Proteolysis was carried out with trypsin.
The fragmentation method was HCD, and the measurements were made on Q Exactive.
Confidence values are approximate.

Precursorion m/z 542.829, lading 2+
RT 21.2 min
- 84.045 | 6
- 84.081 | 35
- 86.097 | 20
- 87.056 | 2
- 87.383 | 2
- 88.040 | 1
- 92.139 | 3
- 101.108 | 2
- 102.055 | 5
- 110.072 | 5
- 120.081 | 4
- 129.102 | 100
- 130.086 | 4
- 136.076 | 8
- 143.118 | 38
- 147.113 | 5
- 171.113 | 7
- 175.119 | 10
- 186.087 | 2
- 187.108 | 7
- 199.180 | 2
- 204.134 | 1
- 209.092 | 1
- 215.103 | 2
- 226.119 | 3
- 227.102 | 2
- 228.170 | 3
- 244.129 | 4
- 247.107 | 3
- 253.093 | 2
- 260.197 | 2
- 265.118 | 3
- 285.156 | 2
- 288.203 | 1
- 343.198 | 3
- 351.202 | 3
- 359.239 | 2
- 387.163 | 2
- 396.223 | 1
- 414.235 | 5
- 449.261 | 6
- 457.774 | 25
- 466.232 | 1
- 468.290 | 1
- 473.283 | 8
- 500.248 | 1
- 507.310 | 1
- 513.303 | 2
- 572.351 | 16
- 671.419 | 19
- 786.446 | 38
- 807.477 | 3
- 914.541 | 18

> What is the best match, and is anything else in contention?
AVKDVVNAIR - 0.99

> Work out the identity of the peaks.
  84.081 immonium K-NH3
  86.097 immonium L/I
  87.056 immonium N
  88.040 immonium D
  101.108 immonium K
  143.118 a2
  171.113 b2
  175.119 y1
  186.087 internal NA
  187.108 internal DV-CO
  215.103 internal DV
  228.170 internal VK
  244.129 internal KD
  285.156 internal VNA
  288.203 y2
  343.198 internal VKD
  359.239 y3
  396.223 b4-H2O
  414.235 b4
  449.261 y8-NH3++
  457.774 y8++
  473.283 y4
  507.310 y9++
  513.303 b5
  572.351 y5
  671.419 y6
  786.446 y7
  914.541 y8